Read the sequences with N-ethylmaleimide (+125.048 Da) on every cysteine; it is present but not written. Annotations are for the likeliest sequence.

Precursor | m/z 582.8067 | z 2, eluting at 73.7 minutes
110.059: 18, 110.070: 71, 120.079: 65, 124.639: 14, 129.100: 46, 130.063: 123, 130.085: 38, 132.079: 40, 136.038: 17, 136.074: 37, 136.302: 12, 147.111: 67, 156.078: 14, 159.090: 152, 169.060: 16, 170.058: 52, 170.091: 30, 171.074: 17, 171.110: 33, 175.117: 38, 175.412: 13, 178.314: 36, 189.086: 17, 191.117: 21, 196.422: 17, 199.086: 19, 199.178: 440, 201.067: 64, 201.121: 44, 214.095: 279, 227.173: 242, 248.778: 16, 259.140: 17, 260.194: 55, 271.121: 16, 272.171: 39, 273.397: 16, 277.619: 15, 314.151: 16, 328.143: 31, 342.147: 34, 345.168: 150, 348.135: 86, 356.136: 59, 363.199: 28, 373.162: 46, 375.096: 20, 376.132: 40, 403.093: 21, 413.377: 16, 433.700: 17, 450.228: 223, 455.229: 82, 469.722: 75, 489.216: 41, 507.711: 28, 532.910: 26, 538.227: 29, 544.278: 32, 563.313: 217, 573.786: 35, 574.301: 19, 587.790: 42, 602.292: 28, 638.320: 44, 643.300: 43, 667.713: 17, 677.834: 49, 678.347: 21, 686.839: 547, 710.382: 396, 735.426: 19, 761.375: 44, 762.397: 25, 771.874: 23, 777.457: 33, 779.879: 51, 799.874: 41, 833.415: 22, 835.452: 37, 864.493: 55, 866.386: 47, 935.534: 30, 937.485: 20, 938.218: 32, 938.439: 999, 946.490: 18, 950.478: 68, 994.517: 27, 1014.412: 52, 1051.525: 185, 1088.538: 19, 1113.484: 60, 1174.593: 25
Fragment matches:
immonium F	120.079
int ST-H2O	171.074
y1	175.117
int ST	189.086
a2	199.178
int IS	201.121
b2	227.173
y2-NH3	259.140
int LC-CO	314.151
int LC	342.147
int CF-CO	348.135
y3	363.199
int CF	376.132
y4	450.228
b3	455.229
y7++	469.722
int LCF	489.216
y5	563.313
p-NH3++	574.301
b4	602.292
y6	710.382
y7	938.439
y8	1051.525
ID: ILCFISSTR [99%]
PTMs: only the fixed ones
Molecular formula: C52H85N13O15S
Calculated monoisotopic mass: 1163.6009 Da
Explained intensity: 50%
Backbone bonds with an ion: 7 of 8
Precursor neutral mass: 1163.599 Da
Order taken from the database: S7-T8

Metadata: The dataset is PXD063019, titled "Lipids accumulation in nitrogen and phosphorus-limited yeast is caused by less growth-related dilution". Species listed for the study: Yarrowia lipolytica and Rhodotorula toruloides. Conditions of this sample: strain: IFO0880; material: cells; method: label-free data-dependent acquisition, Orbitrap Fusion Lumos. The proteins underwent trypsin digestion. Fragment ions were generated by HCD.